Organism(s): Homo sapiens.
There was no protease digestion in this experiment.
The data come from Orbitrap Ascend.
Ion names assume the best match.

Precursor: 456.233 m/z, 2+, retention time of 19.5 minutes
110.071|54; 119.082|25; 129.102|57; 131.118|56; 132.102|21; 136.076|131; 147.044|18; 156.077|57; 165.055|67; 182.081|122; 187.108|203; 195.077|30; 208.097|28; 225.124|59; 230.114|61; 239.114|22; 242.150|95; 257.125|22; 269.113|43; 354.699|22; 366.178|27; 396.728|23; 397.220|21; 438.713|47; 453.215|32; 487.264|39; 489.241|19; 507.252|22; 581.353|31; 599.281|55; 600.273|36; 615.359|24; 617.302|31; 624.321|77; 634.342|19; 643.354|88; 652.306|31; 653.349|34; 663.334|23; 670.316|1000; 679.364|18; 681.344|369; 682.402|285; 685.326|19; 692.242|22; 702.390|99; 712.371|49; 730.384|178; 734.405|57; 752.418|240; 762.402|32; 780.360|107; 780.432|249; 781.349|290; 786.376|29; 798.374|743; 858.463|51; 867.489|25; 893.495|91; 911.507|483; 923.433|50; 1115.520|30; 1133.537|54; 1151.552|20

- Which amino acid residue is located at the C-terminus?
  Residue: tyrosine (Y).

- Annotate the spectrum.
  y1+ 182.081 | y2+ 269.113 | y5+ 599.281 | y6+ 670.316 | y7+ 798.374 | b2+ 242.150 | b6+ 643.354 | b7+ 730.384 | y6-H2O+ 652.306 | y7-H2O+ 780.360 | y7-NH3+ 781.349 | b2-NH3+ 225.124 | b7-H2O+ 712.371 | a6+ 615.359 | a7+ 702.390 | imm Y 136.076

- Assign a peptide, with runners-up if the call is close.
  IQARSSSY
Probability: 0.99
Next best: n/a
Apparently also in the isolation window: TQTRHGVL [z=2] - y1+ 132.102 | b2+ 230.114 | b4+ 487.264 | y5+ 581.353 | b5+ 624.321 | b6+ 681.344 | y6+ 682.402